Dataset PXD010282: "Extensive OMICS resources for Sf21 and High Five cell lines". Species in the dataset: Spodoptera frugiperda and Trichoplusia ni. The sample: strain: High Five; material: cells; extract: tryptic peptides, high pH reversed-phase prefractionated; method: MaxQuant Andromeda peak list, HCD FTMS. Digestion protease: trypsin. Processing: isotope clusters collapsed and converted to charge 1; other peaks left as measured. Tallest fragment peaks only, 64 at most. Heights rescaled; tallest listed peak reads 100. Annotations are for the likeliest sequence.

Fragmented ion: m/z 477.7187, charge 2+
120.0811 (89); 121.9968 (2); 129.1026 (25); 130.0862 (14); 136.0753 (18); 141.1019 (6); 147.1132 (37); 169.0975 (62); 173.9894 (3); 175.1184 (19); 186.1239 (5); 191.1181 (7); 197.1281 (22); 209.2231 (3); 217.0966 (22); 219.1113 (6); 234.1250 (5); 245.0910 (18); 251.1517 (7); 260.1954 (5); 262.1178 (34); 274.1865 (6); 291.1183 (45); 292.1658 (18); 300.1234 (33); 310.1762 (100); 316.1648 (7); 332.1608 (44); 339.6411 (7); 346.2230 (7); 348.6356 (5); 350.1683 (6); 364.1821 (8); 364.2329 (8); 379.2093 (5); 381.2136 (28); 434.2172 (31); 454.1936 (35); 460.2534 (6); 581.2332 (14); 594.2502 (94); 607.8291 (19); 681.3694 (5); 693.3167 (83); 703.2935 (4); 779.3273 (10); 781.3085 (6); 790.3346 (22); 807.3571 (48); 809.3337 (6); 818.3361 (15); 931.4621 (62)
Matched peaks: 175.1184 (y1 +R), 274.1865 (y2 +V), 434.2172 (y3 +C(cam)), 594.2502 (y4 +C(cam)), 693.3167 (y5 +V), 807.3571 (y6 +N), 262.1178 (b2 +FN), 790.3346 (y6-NH3), 245.0910 (b2-NH3), 234.1250 (a2), 120.0811 (F immonium)
Sequences that fit: {"FNVC(cam)C(cam)VR": "very high"}
Modified residues: carbamidomethylation on C4 and carbamidomethylation on C5 | Molecular formula: C39H63N13O11S2 | Precursor mass error: +1.8 ppm | Share of listed intensity explained: 38% | Bond coverage: 6 of 6